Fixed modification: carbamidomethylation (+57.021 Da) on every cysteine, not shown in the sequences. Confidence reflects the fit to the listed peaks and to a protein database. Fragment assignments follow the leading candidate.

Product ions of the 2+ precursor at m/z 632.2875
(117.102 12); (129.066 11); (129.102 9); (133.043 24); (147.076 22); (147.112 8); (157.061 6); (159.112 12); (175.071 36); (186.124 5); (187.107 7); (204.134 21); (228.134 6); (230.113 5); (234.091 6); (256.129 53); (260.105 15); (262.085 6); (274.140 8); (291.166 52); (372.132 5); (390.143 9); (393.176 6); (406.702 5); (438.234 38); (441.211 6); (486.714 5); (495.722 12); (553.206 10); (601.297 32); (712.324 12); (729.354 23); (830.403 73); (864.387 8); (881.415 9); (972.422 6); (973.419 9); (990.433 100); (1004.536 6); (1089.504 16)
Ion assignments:
- y1 +K, 147.112
- y2 +G, 204.134
- y3 +S, 291.166
- y4 +F, 438.234
- y5 +Y, 601.297
- y6 +Q, 729.354
- y7 +T, 830.403
- y8 +C, 990.433
- y8^2, 495.722
- y9 +V, 1089.504
- b2 +SS, 175.071
- b3 +V, 274.140
- y1-18, 129.102
- y2-18, 186.124
- y2-17, 187.107
- y6-17, 712.324
- y7-18^2, 406.702
- y8-18, 972.422
- y8-18^2, 486.714
- b2-18, 157.061
- b3-18, 256.129
- a2, 147.076
- internal TQ, 230.113
- internal CT-28, 234.091
- internal VC, 260.105
- internal CT, 262.085
- internal CTQ-18, 372.132
- internal CTQ, 390.143
- internal TQY, 393.176
- internal CTQY, 553.206
- Imm-C(cam), 133.043
Candidate: SSVCTQYFSGK (confidence 99%)
Modified residues: only the fixed ones
Monoisotopic mass: 1262.5601 Da
Intensity explained: 89%
Backbone bonds with an ion: 9 of 10
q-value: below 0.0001
Residues whose order the peaks leave open: none

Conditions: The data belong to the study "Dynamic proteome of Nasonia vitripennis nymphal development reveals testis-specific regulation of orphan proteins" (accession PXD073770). Source organism: Nasonia vitripennis. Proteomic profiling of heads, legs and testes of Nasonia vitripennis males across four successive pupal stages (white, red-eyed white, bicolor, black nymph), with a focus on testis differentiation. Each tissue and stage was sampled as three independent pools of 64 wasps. Peptides were produced with trypsin as the protease. The instrument in this experiment was Q Exactive HF.